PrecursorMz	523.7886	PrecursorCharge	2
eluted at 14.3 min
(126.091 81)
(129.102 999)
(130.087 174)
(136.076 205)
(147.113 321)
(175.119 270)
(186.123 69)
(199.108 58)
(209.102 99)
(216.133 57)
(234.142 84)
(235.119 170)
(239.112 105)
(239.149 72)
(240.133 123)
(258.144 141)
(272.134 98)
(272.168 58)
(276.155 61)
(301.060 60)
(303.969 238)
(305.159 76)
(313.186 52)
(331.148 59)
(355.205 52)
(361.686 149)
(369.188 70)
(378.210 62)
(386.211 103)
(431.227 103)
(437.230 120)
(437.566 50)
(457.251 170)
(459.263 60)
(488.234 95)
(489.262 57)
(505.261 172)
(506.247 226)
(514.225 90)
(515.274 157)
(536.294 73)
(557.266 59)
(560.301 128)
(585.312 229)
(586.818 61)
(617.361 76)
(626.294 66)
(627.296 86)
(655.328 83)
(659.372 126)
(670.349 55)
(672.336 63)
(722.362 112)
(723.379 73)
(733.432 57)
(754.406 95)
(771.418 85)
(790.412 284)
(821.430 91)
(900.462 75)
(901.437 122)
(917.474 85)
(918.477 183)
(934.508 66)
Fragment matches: 129.102 y1-18, 130.087 y1-17, 147.113 y1, 239.149 b2-18, 240.133 b2-17, 258.144 y2-18, 276.155 y2, 386.211 b7^2, 489.262 y4, 515.274 precursor-17^2, 560.301 y5, 655.328 b6-17, 659.372 y6, 771.418 b7, 790.412 y7, 900.462 b8, 901.437 y8-17, 918.477 y8
Possible peptides:
  KQMVANVEK [0.99]
PTMs: none
Molecular formula: C44H79N13O14S
Calculated mass: 1045.5590 Da
Mass error: +3.5 ppm
Intensity explained: 42%
Bond coverage: 7 of 8
Organism: Homo sapiens
Observed mass: 1045.563 Da
Order not fixed by the main ion series: N6-V7

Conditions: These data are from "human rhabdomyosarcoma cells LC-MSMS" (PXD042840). Taxonomy: Homo sapiens. Recorded for this sample: run type: blank. Digestion was done with trypsin. Spectra were recorded on Q Exactive HF using HCD fragmentation.